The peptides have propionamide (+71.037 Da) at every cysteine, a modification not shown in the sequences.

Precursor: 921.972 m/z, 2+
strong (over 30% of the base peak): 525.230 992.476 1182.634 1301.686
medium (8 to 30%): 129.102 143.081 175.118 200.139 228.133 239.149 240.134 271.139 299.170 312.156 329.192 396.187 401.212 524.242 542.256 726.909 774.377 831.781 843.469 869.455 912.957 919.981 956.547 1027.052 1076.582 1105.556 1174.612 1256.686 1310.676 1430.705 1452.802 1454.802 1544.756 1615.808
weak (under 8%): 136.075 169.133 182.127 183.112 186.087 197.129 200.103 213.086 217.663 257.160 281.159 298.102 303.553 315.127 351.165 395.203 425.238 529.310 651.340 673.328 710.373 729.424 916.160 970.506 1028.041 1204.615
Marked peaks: 175.118 [y1], 401.212 [y3], 673.328 [y6], 774.377 [y7], 992.476 [y9], 1105.556 [y10], 1204.615 [y11], 1301.686 [y12], 651.340 [y12^2], 1430.705 [y13], 1544.756 [y14], 1615.808 [y15], 228.133 [b2], 299.170 [b3], 542.256 [b5], 281.159 [b3-H2O], 395.203 [b4-H2O], 396.187 [b4-NH3], 524.242 [b5-H2O], 525.230 [b5-NH3], 200.139 [a2], 912.957 [prec-H2O^2], 169.133 [PV-CO internal], 186.087 [AN internal], 197.129 [PV internal], 315.127 [ANE internal]
Putative peptide: QVANEPVLAFTQGSPER
Certainty: secure, 99%
Modifications: none | Formula: C80H127N23O27 | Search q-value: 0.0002 | From protein: Delta-1-pyrroline-5-carboxylate dehydrogenase, mitochondrial (ALDH4A1, A7YWE4) | Location: 31-47 | Organism: Bos taurus

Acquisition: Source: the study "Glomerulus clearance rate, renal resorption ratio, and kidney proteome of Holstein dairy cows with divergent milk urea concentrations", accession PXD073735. The specimen is from Bos taurus. Sample conditions: strain: German Holstein; material: kidney cortex and medulla; medium: total mixed ration, 15% crude protein. Peptides were generated by digestion with trypsin. The instrument in this experiment was Q Exactive HF.